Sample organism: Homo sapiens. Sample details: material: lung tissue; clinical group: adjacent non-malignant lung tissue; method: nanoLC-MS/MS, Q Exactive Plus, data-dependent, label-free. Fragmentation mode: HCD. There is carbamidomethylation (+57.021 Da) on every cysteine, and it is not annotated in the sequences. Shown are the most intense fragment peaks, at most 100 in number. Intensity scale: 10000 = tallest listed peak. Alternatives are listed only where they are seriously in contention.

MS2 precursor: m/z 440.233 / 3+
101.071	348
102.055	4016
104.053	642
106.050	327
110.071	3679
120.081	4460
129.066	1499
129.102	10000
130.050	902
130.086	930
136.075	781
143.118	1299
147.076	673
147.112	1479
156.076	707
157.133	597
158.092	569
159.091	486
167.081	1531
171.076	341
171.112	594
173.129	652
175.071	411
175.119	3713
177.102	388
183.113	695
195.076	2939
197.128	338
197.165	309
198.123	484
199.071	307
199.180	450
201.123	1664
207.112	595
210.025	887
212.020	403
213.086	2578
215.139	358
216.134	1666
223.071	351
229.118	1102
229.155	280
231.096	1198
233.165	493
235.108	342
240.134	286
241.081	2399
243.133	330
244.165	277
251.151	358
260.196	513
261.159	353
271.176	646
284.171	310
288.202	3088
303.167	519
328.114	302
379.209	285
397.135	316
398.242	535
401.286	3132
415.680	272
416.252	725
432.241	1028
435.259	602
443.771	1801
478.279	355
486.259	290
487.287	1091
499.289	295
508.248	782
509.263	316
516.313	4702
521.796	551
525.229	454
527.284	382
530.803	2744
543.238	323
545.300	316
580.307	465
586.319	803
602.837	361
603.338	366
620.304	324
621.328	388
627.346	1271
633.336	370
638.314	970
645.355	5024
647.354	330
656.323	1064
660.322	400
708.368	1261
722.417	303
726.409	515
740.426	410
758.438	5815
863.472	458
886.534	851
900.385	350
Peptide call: EESSKLEDLLR
Conf.: near certain
PTMs: none
Chemical formula: C55H95N15O22
Matched intensity: 49%
Stretches of unproven order: none
What each peak is:
175.119  y_1
288.202  y_2
401.286  y_3
516.313  y_4
645.355  y_5
758.438  y_6
886.534  y_7
443.771  y_7(2+)
487.287  y_8(2+)
530.803  y_9(2+)
158.092  y_1-NH3
271.176  y_2-NH3
499.289  y_4-NH3
627.346  y_5-H2O
740.426  y_6-H2O
435.259  y_7-NH3(2+)
478.279  y_8-H2O(2+)
521.796  y_9-H2O(2+)
586.319  y_10-H2O(2+)
241.081  b_2-H2O
328.114  b_3-H2O
543.238  b_5-H2O
656.323  b_6-H2O
900.385  b_8-H2O
102.055  a_1
231.096  a_2
147.076  internal-SS-CO
175.071  internal-SS
198.123  internal-SK-H2O
201.123  internal-DL-CO
215.139  internal-LE-CO
216.134  internal-SK
229.118  internal-DL
243.133  internal-LE
303.167  internal-SSK
416.252  internal-SSKL